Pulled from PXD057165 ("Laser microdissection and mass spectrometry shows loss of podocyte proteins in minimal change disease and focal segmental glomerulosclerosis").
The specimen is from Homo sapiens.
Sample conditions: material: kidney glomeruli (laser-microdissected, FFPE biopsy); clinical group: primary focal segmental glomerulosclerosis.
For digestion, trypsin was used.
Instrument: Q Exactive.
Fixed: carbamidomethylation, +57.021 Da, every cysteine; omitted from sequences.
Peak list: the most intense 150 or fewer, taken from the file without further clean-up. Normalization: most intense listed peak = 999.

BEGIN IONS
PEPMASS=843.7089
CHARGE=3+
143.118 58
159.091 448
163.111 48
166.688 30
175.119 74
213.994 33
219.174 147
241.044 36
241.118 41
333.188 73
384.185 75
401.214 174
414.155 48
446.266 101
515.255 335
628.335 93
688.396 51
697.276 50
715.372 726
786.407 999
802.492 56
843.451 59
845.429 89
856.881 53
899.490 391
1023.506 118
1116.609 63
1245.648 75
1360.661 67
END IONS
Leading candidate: GTCNYYSNSYSFWLASLNPER - 0.90
Modifications: only the fixed ones
Elemental formula: C113H157N29O36S
Matched intensity: 72%
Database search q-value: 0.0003
Protein: Collagen alpha-3(IV) chain (COL4A3, Q01955)
Protein positions: 1620-1640
Organism: Homo sapiens
Measured neutral mass: 2528.105 Da
Residues whose order the peaks leave open: G1-W13, P19-E20
Marked peaks:
y1+ +R 175.12
y3+ +PE 401.21
y4+ +N 515.26
y5+ +L 628.34
y6+ +S 715.37
y7+ +A 786.41
y8+ +L 899.49
y3-NH3+ 384.19
imm. W 159.09